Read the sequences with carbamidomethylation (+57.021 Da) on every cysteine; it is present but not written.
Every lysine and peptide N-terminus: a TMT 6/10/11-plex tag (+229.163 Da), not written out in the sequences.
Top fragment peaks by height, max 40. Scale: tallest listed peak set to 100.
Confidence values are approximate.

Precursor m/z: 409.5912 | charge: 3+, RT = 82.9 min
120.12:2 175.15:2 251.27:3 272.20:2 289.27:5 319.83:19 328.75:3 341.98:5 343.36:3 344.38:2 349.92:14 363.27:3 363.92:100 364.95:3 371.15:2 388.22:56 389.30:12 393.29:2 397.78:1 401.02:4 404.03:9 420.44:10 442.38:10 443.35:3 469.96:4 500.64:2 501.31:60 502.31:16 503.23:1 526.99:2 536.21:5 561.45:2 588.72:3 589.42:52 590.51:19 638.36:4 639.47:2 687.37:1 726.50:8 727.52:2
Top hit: IVFHIVNR
Reliability: almost certain
Error: +1.6 ppm
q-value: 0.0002
Source protein: HECT E3 ubiquitin ligase (PAPYR_1323, A0ABQ8UTH5)
Position in protein: 2422-2429
Measured neutral mass: 1225.752 Da
Order not fixed by the main ion series: none
Peaks accounted for:
* 363.92 = b4^2
* 501.31 = y4
* 388.22 = y3
* 589.42 = b3
* 590.51 = b3 M+1
* 319.83 = y5^2
* 502.31 = y4 M+1
* 389.30 = y3 M+1
* 420.44 = b5^2
* 442.38 = b2
* 726.50 = b4
* 289.27 = y2
* 638.36 = y5
* 469.96 = b6^2
* 443.35 = b2 M+1
* 343.36 = b1
* 251.27 = y4^2
* 175.15 = y1
* 526.99 = b7^2
* 272.20 = y2-17
* 639.47 = y5 M+1
* 727.52 = b4 M+1
* 393.29 = y6^2
* 561.45 = a3
* 120.12 = imm(F)

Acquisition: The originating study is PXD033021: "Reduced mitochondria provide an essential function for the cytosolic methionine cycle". The sample analysed here came from Paratrimastix pyriformis. The study maps the subcellular proteome of the free-living anaerobic flagellate Paratrimastix pyriformis, which has reduced mitochondria, using LOPIT. Differential centrifugation fractions were TMT-labelled, pooled into one multiplex and split into high-pH reversed-phase fractions, to assign proteins to organelles including those of one-carbon folate metabolism. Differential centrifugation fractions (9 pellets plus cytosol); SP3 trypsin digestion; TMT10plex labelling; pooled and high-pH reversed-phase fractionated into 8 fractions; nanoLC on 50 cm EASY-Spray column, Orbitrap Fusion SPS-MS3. Conditions of this sample: material: cells; tmt channels: differential centrifugation subcellular fractions (LOPIT). The protease here was trypsin. The peptide ions were fragmented by CID; the mass spectrometer was Orbitrap Fusion. Expect fragment mass errors of up to 0.5 m/z.